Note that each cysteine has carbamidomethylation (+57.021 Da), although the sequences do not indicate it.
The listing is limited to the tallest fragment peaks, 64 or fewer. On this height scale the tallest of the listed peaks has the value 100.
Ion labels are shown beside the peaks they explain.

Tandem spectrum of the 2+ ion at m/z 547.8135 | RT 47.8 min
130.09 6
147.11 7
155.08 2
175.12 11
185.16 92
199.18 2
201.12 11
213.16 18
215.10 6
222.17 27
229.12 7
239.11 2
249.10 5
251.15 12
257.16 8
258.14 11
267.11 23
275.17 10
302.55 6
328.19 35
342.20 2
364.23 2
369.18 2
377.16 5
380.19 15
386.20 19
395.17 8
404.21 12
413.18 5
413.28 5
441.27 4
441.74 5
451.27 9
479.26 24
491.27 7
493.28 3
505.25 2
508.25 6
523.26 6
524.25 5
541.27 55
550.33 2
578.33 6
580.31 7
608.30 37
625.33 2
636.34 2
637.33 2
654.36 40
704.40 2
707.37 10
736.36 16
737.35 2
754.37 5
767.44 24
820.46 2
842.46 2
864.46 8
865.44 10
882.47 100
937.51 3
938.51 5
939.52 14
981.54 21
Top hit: not identified
Observed mass: 1093.612 Da

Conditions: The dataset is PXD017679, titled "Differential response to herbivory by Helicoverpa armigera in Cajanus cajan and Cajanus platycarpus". Source species: Cajanus cajan. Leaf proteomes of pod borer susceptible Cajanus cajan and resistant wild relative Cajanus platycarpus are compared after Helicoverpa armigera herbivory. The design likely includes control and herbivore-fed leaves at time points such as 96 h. The sample: material: leaf. Digestion of the proteins employed trypsin. Acquisition instrument: Q Exactive HF.